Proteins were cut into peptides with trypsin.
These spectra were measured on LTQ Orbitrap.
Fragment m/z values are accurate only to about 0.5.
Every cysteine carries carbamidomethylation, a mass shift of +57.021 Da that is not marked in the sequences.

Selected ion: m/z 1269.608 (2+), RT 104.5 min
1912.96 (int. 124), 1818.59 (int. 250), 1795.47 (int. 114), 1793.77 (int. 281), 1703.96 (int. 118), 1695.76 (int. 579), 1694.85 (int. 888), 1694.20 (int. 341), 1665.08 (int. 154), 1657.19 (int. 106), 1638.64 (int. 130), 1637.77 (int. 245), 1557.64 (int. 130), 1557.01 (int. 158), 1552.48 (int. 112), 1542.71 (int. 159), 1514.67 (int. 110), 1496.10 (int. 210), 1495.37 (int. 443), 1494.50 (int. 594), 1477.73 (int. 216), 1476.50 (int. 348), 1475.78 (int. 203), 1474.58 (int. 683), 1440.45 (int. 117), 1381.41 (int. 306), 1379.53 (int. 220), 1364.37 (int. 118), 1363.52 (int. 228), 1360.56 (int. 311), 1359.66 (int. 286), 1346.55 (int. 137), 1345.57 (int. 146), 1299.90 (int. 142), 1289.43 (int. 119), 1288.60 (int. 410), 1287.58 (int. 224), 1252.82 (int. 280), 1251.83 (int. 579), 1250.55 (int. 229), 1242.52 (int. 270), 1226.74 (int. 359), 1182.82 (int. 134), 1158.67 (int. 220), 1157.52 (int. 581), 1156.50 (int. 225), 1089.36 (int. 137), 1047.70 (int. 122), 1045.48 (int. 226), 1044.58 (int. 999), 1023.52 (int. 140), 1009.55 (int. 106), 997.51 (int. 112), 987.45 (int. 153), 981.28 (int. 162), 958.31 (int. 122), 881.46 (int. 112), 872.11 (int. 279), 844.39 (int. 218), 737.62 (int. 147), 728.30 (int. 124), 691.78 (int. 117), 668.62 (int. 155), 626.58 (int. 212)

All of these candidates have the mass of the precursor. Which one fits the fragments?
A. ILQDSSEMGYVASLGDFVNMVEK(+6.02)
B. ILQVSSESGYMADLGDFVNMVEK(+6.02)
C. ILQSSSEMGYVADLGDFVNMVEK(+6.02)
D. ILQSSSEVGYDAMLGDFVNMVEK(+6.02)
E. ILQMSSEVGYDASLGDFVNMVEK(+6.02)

Pick D, ILQSSSEVGYDAMLGDFVNMVEK(+6.02). Number of matched b and y ions: 9 for A, 14 for B, 10 for C, 18 for D and 9 for E.

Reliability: 99%
Ion assignments:
y8 987.45
y9 1044.58
y10 1157.52
y11 1288.60
y12 1359.66
y13 1474.58
y14 1637.77
y15 1694.85
y16 1793.77
y21^2+ 1156.50
b8 844.39
b12 1250.55
b13 1381.41
b14 1494.50
b18 1912.96
b7-17 728.30
b13-18 1363.52
b14-18 1476.50
y9 isotope 1045.48
y10 isotope 1158.67
y11 isotope 1289.43
b13-18 isotope 1364.37
y13 isotope 1475.78
b14 isotope 1495.37
y14 isotope 1638.64
y15 isotope 1695.76